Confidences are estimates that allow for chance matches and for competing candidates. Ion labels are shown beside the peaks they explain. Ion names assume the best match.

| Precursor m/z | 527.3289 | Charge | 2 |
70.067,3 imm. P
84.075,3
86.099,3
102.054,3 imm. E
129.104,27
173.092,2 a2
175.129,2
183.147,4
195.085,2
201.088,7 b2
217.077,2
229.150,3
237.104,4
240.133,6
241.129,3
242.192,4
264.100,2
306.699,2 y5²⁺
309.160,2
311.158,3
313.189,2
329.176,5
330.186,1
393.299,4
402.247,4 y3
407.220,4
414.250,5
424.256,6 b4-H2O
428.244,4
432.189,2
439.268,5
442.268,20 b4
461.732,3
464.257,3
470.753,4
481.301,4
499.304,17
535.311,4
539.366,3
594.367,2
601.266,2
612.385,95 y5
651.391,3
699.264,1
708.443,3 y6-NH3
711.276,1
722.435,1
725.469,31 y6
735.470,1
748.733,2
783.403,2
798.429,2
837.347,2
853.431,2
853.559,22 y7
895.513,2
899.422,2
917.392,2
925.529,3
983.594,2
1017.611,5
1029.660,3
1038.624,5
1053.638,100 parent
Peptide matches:
* AEKLPINRL (98%)
Modified residues: none
Chemical formula: C47H84N14O13
Theoretical neutral mass: 1052.6342 Da
Error: +8.6 ppm
Intensity explained: 62%
Bond coverage: 4 of 8

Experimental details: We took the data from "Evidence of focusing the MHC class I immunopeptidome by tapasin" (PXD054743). The material is from Homo sapiens. The sample: strain: LCL 721.220; material: B-lymphoblast cell line; genotype: HLA-B*44:05 with tapasin; extract: MHC class I immunoaffinity purified peptides, acid eluted; fraction: 6. Which protease was used? None; the peptides were measured undigested. Instrument used: TripleTOF 5600.